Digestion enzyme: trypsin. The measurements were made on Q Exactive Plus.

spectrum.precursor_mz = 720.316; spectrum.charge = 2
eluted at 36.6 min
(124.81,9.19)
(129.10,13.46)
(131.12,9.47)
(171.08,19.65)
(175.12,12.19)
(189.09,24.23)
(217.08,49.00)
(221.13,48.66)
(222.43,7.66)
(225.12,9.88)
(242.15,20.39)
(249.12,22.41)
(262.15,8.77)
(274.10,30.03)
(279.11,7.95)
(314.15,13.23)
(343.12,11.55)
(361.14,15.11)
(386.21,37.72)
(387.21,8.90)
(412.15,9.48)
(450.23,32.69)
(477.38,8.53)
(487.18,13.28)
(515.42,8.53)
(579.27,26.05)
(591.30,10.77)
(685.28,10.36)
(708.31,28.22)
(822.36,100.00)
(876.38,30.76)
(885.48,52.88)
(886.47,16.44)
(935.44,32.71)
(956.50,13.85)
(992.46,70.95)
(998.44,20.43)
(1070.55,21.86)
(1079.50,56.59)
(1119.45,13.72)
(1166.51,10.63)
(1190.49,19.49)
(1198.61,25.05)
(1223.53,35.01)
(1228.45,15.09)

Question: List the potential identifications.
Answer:
- TDGSSGLNEESTSR (confidence 0.99)

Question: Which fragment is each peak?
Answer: 175.12 y1 | 189.09 a2 | 217.08 b2 | 262.15 y2 | 274.10 b3 | 343.12 b4-H2O | 361.14 b4 | 450.23 y4 | 487.18 b6-H2O | 579.27 y5 | 708.31 y6 | 822.36 y7 | 935.44 y8 | 992.46 y9 | 1079.50 y10 | 1166.51 y11 | 1223.53 y12

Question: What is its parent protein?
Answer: C-terminal binding protein AN (AN, O23702), residues 436 to 449; it is shared, with other genes numbering 2.

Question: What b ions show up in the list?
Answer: b2, b3 and b4.

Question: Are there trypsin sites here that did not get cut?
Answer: Missed cleavages: none.